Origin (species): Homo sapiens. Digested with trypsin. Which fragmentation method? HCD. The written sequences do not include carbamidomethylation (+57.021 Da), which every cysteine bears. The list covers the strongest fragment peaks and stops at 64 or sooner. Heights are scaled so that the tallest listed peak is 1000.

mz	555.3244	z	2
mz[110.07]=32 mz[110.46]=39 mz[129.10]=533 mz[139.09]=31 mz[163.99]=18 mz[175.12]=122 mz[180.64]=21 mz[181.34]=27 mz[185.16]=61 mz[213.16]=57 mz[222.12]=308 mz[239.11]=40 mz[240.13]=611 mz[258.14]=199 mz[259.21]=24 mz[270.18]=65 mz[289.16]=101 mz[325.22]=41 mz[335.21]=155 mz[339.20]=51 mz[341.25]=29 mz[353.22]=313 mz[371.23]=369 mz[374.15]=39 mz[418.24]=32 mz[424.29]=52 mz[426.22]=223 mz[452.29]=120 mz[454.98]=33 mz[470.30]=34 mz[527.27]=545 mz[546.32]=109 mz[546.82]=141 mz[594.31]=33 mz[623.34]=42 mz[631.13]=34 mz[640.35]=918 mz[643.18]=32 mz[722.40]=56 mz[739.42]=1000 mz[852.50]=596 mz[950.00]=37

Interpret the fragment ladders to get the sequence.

With m/z 555.3244 and charge 2+, the precursor has a neutral mass of 1108.634 Da.

Reading from the C-terminal end, the y series starts at water plus a proton (19.018):
y1 175.12: +156.10 = R
y2 289.16: +114.04 = N
y3 426.22: +137.06 = H
y4 527.27: +101.05 = T
y5 640.35: +113.08 = L/I
y6 739.42: +99.07 = V
y7 852.50: +113.08 = L/I
From the last y ion to the whole peptide (MH+): 257.14 = a gap consistent with E + K, or R + T

b series, N-terminal end first, starting from the mass of a proton (1.007):
b2 258.14: +257.13 = a gap consistent with A + W, or E + K, or R + T
b3 371.23: +113.09 = L/I
b4 470.30: +99.07 = V

The steps fix [257.13]LVLTHNR, where a mass stands for residues that they leave open. Read L as L or I.

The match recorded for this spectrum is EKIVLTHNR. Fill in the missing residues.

EK accounts for the 257.13 gap (calc. 257.138).
Peptide mass: 1108.635 Da (calculated).

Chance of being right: 0.99
Assigned peaks: imm H at 110.07 | y1+ at 175.12 | int(IV-CO) at 185.16 | int(IV) at 213.16 | int(TH) at 239.11 | b2-H2O+ at 240.13 | b2+ at 258.14 | y2+ at 289.16 | int(KIV) at 341.25 | b3-H2O+ at 353.22 | b3+ at 371.23 | y7-NH3++ at 418.24 | y3+ at 426.22 | b4-H2O+ at 452.29 | b4+ at 470.30 | y4+ at 527.27 | precursor-H2O++ at 546.32 | y5+ at 640.35 | y6+ at 739.42 | y7+ at 852.50